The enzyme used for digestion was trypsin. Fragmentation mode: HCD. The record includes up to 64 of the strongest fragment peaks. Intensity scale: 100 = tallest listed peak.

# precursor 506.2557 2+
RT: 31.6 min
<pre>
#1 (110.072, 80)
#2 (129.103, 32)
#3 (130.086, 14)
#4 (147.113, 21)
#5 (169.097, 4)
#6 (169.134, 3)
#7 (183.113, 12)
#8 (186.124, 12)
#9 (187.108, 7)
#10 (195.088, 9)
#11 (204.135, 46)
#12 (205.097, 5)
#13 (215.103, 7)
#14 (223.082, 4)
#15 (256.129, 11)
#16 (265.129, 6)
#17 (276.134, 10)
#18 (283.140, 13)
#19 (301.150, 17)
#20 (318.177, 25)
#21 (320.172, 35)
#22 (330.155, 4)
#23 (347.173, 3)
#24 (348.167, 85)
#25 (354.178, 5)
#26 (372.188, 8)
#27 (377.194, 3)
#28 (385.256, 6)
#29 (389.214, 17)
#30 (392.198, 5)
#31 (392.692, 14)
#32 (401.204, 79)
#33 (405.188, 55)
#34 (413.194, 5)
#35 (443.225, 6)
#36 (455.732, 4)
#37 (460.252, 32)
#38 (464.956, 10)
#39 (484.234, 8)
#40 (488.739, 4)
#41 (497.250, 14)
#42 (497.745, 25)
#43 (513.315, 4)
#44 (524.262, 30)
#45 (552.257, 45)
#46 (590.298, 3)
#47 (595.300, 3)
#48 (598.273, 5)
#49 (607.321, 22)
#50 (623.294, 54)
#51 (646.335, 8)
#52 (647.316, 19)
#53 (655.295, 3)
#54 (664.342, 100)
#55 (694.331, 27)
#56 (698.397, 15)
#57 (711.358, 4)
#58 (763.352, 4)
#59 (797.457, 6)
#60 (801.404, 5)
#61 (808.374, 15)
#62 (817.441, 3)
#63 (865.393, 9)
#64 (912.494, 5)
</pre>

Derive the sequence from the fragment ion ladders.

In neutral form, the 2+ precursor at m/z 506.2557 has a mass of 1010.497 Da.

y ladder, starting at 19.018 for water plus a proton, read from the C-terminus:
y1 147.113: +128.095 = K
y2 204.135: +57.022 = G
y3 318.177: +114.042 = N
y4 389.214: +71.037 = A
y5 460.252: +71.038 = A
y6 607.321: +147.069 = F
y7 664.342: +57.021 = G
y8 801.404: +137.062 = H
End of the y ladder to MH+: 210.10 = unidentified residues

Here is the b series, read from the N-terminus and starting from a proton (1.007):
b? 348.167: +347.160 = unidentified residues
b? 405.188: +57.021 = G
b? 552.257: +147.069 = F
b? 623.294: +71.037 = A
b? 694.331: +71.037 = A
b? 808.374: +114.043 = N
b? 865.393: +57.019 = G
Interval from the last b ion to the full peptide (MH+ less H2O): 128.10 = K

These steps get as far as [gap 210.10]HGFAANGK, leaving the gaps open.

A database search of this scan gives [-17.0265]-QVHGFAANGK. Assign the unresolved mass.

210.10 Da is [-17.0265]-QV, whose residues add up to 210.100.
The peptide's calculated mass is 1010.493 Da.

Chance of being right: 99%
Fragment matches: 664.342 -> y7+, 348.167 -> b3+, 110.072 -> H immonium, 401.204 -> y8++, 405.188 -> b4+, 623.294 -> b6+, 204.135 -> y2+, 552.257 -> b5+, 320.172 -> a3+, 460.252 -> y5+, 129.103 -> y1-H2O+, 524.262 -> a5+, 694.331 -> b7+, 318.177 -> y3+, 497.745 -> precursor-NH3++, 607.321 -> y6+, 147.113 -> y1+, 647.316 -> y7-NH3+, 301.150 -> y3-NH3+, 389.214 -> y4+, 808.374 -> b8+, 392.692 -> y8-NH3++, 497.250 -> precursor-H2O++, 130.086 -> y1-NH3+, 183.113 -> a2+, 186.124 -> y2-H2O+, 276.134 -> internal GFA, 195.088 -> internal HG, 865.393 -> b9+, 372.188 -> y4-NH3+, 187.108 -> y2-NH3+, 443.225 -> y5-NH3+, 205.097 -> internal GF, 801.404 -> y8+, 413.194 -> internal HGFA, 330.155 -> b3-H2O+, 377.194 -> a4+, 347.173 -> internal GFAA, 590.298 -> y6-NH3+, 595.300 -> a6+